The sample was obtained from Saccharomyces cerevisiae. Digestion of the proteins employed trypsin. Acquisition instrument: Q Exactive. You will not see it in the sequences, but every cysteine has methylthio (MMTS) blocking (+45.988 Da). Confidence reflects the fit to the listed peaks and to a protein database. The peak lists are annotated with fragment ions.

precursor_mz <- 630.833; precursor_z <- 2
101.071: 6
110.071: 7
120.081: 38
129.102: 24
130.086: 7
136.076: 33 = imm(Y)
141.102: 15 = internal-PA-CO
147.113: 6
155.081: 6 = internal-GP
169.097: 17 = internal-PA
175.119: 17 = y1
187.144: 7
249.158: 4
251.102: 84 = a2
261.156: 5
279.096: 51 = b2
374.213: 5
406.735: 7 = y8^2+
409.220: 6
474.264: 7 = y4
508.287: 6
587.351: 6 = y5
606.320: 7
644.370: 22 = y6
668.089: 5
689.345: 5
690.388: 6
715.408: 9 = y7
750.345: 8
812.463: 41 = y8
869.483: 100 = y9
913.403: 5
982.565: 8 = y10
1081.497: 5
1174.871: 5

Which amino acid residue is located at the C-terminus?
The residue is arginine (R).

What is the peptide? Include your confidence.
DYIGPAGLVAER
Probability: 0.99

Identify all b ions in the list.
b2.

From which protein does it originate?
Large subunit GTPase 1 (LSG1, P53145), residues 416 to 427.

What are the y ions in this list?
y1, y4, y5, y6, y7, y8, y9 and y10.

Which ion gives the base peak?
m/z 869.483, ion y9, the last 9 residues (GPAGLVAER), charge 1+.